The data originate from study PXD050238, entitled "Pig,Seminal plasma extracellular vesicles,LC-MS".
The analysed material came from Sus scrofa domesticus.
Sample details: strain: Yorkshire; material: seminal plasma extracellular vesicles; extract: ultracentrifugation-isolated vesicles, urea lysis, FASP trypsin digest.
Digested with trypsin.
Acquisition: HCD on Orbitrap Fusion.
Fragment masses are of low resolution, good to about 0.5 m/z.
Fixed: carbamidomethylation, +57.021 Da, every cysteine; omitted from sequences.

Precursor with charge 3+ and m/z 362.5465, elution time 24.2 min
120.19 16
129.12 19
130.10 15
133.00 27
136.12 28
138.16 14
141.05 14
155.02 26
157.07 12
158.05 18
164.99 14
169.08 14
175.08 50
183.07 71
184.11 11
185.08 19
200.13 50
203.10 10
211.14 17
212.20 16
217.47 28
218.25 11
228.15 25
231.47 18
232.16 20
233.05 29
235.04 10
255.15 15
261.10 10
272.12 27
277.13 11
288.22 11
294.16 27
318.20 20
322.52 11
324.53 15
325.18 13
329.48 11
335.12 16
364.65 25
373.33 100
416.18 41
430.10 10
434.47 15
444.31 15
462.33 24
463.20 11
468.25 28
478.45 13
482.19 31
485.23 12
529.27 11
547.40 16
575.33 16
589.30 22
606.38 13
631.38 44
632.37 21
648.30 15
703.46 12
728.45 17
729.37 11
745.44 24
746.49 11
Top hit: LNLPYGRPR - 99%
Mods: none; Error: +3.2 ppm; Bond coverage: 6 of 8; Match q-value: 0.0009
What each peak is:
immonium Y	136.12
y1	175.08
a2	200.13
b2	228.15
y2	272.12
y6++	373.33
y4	485.23
y5	648.30
y6	745.44
y6 isotope	746.49